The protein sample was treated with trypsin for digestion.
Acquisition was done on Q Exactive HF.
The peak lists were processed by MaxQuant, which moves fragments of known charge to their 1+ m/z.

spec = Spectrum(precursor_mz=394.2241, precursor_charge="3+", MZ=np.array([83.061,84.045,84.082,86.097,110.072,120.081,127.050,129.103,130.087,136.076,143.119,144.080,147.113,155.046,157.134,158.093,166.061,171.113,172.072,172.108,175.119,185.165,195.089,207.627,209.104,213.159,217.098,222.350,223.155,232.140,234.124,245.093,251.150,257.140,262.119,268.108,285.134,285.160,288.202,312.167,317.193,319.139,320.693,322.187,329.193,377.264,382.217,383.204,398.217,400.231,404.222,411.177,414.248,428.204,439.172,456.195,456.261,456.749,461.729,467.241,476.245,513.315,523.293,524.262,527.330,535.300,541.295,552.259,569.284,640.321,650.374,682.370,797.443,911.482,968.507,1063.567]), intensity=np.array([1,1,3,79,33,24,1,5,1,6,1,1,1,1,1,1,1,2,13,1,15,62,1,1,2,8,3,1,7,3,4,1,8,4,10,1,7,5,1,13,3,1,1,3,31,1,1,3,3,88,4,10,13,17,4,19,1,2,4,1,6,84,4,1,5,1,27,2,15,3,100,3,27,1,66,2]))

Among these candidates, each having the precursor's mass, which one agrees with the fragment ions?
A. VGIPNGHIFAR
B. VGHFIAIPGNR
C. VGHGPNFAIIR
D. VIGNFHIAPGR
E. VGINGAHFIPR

VIGNFHIAPGR, candidate D.

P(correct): 99%
Annotated peaks:
- y1, 175.119
- y2, 232.140
- y3, 329.193
- y4, 400.231
- y5, 513.315
- y6, 650.374
- y7, 797.443
- y8, 911.482
- y9, 968.507
- y10^2, 541.295
- b2, 213.159
- y1-NH3, 158.093
- y3-NH3, 312.167
- y4-NH3, 383.204
- y9-NH3^2, 476.245
- b7-H2O^2, 382.217
- a2, 185.165
- internal-IG-CO, 143.119
- internal-IG, 171.113
- internal-GN, 172.072
- internal-HI-CO, 223.155
- internal-NF-CO, 234.124
- internal-HI, 251.150
- internal-FH-CO, 257.140
- internal-NF, 262.119
- internal-FH, 285.134
- internal-GNF, 319.139
- internal-HIA, 322.187
- internal-FHI, 398.217
- imm. L/I, 86.097
- imm. H, 110.072
- imm. F, 120.081